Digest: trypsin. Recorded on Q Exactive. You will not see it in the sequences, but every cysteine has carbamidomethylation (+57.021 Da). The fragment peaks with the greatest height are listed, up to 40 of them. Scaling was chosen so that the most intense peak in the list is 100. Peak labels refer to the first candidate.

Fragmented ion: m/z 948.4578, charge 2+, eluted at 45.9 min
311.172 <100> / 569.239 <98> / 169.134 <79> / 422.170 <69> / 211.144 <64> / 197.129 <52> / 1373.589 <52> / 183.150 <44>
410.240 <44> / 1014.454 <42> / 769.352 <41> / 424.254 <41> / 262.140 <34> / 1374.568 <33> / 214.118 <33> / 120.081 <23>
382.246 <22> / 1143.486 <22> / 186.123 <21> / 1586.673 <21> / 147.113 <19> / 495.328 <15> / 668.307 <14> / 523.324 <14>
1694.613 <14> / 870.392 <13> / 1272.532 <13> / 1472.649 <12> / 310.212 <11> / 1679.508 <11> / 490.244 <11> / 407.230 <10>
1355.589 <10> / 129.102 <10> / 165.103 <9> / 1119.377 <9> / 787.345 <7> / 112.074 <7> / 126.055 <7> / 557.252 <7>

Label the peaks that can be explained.
y1 at 147.11, y2 at 262.14, y3 at 422.17, y4 at 569.24, y5 at 668.31, y6 at 769.35, y7 at 870.39, y9 at 1014.45, y10 at 1143.49, y11 at 1272.53, y12 at 1373.59, y13 at 1472.65, y14 at 1586.67, b2 at 211.14, b3 at 310.21, b4 at 424.25, b5 at 523.32, y1-H2O at 129.10, y12-H2O at 1355.59, b4-NH3 at 407.23, a2 at 183.15, a5 at 495.33, internal PV-CO at 169.13, internal VN-CO at 186.12, internal PV at 197.13, internal VN at 214.12, internal PVN at 311.17, internal PVNV at 410.24, imm F at 120.08

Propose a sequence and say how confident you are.
IPVNVTEEGSTTVFCDK (confident)

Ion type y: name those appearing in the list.
y1, y2, y3, y4, y5, y6, y7, y9, y10, y11, y12, y13 and y14.